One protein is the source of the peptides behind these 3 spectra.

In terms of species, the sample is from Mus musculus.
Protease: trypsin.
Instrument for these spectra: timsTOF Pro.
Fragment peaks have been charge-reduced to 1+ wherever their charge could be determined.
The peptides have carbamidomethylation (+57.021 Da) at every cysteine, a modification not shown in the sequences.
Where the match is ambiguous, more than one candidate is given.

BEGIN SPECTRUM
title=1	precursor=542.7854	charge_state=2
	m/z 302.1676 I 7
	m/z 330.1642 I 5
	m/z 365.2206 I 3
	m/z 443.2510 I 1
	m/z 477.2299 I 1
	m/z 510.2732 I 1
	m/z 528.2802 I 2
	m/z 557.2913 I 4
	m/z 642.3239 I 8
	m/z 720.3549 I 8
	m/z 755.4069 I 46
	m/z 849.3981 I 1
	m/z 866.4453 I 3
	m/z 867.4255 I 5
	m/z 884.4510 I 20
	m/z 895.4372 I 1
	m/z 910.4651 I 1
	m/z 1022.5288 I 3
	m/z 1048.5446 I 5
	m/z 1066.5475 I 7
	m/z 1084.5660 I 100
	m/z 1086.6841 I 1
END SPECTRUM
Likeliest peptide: K[+72.0211]ELNYFAK [probable]
Ions assigned: a2 = 302.1676, b2 = 330.1642, y3 = 365.2206, b3 = 443.2510, y4-H2O = 510.2732, y4 = 528.2802, b4 = 557.2913, y5 = 642.3239, b5 = 720.3549, y6 = 755.4069, y7-H2O = 866.4453, b6 = 867.4255, y7 = 884.4510, precursor = 1084.5660

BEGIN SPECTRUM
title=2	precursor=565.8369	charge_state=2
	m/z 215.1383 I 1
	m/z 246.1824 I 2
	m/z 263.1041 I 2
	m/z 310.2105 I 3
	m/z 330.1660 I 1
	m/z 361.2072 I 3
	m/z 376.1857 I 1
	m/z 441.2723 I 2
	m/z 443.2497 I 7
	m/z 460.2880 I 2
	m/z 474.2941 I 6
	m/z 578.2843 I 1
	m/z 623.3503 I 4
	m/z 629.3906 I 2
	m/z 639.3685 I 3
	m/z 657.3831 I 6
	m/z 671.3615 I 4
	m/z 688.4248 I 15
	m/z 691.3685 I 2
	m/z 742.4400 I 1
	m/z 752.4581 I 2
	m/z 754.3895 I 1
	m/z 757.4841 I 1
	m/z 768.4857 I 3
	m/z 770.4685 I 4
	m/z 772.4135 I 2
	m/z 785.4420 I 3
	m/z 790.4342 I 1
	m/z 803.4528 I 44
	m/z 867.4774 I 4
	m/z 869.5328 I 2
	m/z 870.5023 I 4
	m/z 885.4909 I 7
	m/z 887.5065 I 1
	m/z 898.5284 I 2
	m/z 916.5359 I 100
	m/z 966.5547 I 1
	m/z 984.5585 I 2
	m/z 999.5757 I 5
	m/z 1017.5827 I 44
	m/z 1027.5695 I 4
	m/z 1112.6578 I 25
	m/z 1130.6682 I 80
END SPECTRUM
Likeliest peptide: LTLDK[+86.0368]LDVK [probable]
Ions assigned: b2 = 215.1383, y2 = 246.1824, b3-H2O = 310.2105, int(DK[+86.0368]) = 330.1660, y3 = 361.2072, b4 = 443.2497, y4 = 474.2941, a5 = 629.3906, b5-H2O = 639.3685, b5 = 657.3831, y5 = 688.4248, b6-H2O = 752.4581, b6 = 770.4685, y6-H2O = 785.4420, y6 = 803.4528, b7-H2O = 867.4774, b7 = 885.4909, y7-H2O = 898.5284, y7 = 916.5359, b8-H2O = 966.5547, b8 = 984.5585, y8-H2O = 999.5757, y8 = 1017.5827, precursor = 1130.6682

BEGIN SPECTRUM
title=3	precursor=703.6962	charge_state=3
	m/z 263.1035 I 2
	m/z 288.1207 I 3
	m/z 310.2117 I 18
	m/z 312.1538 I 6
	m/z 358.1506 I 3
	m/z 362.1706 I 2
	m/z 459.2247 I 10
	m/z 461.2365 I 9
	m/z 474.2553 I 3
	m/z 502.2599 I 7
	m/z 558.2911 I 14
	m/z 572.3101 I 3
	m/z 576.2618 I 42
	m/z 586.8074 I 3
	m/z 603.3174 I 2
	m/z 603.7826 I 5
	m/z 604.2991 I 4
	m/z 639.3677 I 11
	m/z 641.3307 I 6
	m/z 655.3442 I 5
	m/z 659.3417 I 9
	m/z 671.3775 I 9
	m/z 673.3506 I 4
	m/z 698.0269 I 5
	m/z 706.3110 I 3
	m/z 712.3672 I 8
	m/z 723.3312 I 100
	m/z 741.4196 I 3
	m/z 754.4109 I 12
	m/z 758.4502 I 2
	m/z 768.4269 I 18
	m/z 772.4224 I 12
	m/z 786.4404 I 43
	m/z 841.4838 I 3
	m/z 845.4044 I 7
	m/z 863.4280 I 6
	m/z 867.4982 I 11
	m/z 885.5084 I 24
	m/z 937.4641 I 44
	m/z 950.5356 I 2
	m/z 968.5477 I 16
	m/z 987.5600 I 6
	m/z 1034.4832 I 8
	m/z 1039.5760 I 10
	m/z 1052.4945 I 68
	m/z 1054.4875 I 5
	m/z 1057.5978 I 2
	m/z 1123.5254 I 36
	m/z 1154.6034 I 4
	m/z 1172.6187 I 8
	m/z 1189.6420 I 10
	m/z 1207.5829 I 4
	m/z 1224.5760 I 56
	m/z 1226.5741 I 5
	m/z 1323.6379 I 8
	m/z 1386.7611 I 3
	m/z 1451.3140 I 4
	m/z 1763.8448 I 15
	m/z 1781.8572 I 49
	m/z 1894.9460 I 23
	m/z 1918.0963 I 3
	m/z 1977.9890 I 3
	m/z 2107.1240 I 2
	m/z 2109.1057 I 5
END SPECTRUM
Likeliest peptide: ITLPVDFVTADK[+86.0368]FDENAK [probable]
Ions assigned: int(DF) = 263.1035, int(TAD) = 288.1207, b3-H2O = 310.2117, int(PVD) = 312.1538, y6^2 = 362.1706, int(PVDF) = 459.2247, y4 = 461.2365, int(PVDFV) = 558.2911, y5 = 576.2618, y10-H2O^2 = 603.7826, b6 = 639.3677, int(PVDFVT) = 659.3417, precursor-NH3^3 = 698.0269, y6-NH3 = 706.3110, y6 = 723.3312, a7 = 758.4502, b7-H2O = 768.4269, b7 = 786.4404, b8-H2O = 867.4982, b8 = 885.5084, y7 = 937.4641, b9-H2O = 968.5477, y8-H2O = 1034.4832, b10-H2O = 1039.5760, y8 = 1052.4945, b10 = 1057.5978, y9 = 1123.5254, b11-H2O = 1154.6034, b11 = 1172.6187, y10 = 1224.5760, y11 = 1323.6379, b12 = 1386.7611, y15-H2O = 1763.8448, y15 = 1781.8572, y16 = 1894.9460, y17-H2O = 1977.9890

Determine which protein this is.
Phosphoglycerate kinase 1 (Pgk1, P09411).

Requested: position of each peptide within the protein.
LTLDKLDVK (7-15), KELNYFAK (192-199), ITLPVDFVTADKFDENAK (280-297).

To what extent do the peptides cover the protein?
8% of the protein: 35 of 417 residues.